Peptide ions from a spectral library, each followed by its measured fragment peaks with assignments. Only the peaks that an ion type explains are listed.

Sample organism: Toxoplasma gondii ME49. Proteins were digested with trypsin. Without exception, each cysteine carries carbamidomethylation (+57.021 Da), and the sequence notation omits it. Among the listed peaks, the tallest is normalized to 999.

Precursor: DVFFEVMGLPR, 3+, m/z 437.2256
187.108 490 a2
215.103 145 b2
255.145 220 y2-17
267.149 218 int FF-28
272.171 189 y2
277.118 67 int FE
295.144 123 int FF
362.172 302 b3
385.256 127 y3
424.187 89 int FFE
442.277 999 y4
509.240 116 b4
573.318 515 y5
610.288 67 a5
638.282 78 b5
672.385 142 y6
801.427 163 y7
Confidence: 99%

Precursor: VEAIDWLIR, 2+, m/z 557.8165
157.134 38 int AI-28
159.092 85 imm(W)
175.119 87 y1
185.128 26 int AI
201.123 460 a2
229.118 507 b2
271.178 25 y2-17
282.145 28 b3-18
288.203 50 y2
300.156 226 b3
401.287 51 y3
408.244 21 y6^2+
413.253 31 int WLI
415.197 25 int IDW
587.367 195 y4
702.393 420 y5
815.478 257 y6
869.485 23 y7-17
886.516 999 y7
997.548 32 y8-18
1015.558 150 y8
Confidence: 99%

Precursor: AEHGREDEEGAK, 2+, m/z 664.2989
147.113 307 y1
201.088 118 b2
218.150 177 y2
275.172 249 y3
404.214 399 y4
533.257 384 y5
555.253 226 y10-18^2+
555.729 720 b10^2+
564.257 999 y10^2+
591.244 242 b11^2+
655.291 813 prec-18^2+
655.784 245 prec-17^2+
795.339 542 b7
924.380 367 b8
990.454 119 y9
1053.424 409 b9
1110.450 202 b10
1181.481 461 b11
Confidence: 99%

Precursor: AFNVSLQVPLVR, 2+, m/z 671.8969
175.119 72 y1
191.118 106 a2
214.119 79 int NV
333.156 366 b3
404.230 137 a4
432.225 80 b4
484.320 365 y4
583.391 236 y5
614.330 58 b6-18
711.452 380 y6
824.536 313 y7
842.444 46 b8-17
911.568 999 y8
1010.633 170 y9
1124.680 86 y10
Confidence: 99%

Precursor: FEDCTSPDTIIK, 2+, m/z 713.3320
249.123 999 a2
277.118 456 b2
392.145 437 b3
474.330 203 y4
686.408 447 y6
773.436 607 y7
874.482 559 y8
1034.520 458 y9
1149.548 840 y10
Confidence: 99%

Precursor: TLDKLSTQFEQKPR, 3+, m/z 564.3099
187.143 728 a2
215.139 199 b2
244.130 133 int DK
272.170 298 y2
330.166 53 b3
400.262 87 y3
552.273 69 y9-17^2+
558.304 155 prec-18^3+
560.791 225 y9^2+
571.339 87 b5
617.333 401 y10^2+
657.368 198 y5
681.381 215 y11^2+
729.893 90 y12-18^2+
730.379 95 y12-17^2+
738.894 999 y12^2+
804.433 304 y6
887.483 72 b8
1120.575 76 y9
Confidence: 99%